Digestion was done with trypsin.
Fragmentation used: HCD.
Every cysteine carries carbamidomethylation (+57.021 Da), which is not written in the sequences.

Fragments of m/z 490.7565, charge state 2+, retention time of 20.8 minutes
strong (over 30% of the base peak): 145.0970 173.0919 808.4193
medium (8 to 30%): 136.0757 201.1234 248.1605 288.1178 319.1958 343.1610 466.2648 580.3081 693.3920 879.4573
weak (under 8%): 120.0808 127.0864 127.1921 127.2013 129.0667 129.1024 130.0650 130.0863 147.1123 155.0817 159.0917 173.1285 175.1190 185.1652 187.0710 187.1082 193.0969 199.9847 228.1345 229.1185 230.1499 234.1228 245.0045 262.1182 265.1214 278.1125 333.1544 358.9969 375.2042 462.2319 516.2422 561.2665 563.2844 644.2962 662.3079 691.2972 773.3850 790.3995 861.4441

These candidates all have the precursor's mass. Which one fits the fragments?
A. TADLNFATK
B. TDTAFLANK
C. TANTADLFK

A
Per candidate, the matched b and y ions number 11 for A, 2 for B and 4 for C.

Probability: 99%
Peak annotations:
145.0970	a2
808.4193	y7
173.0919	b2
879.4573	y8
693.3920	y6
288.1178	b3
580.3081	y5
466.2648	y4
319.1958	y3
248.1605	y2
201.1234	internal DL-CO
343.1610	internal DLN
129.1024	y1-H2O
120.0808	imm F
147.1123	y1
130.0863	y1-NH3
333.1544	internal NFA
229.1185	internal DL
262.1182	internal NF
228.1345	internal LN
155.0817	b2-H2O
563.2844	y5-NH3
187.0710	internal AD
861.4441	y8-H2O
662.3079	b6
375.2042	internal LNF
230.1499	y2-H2O
234.1228	internal NF-CO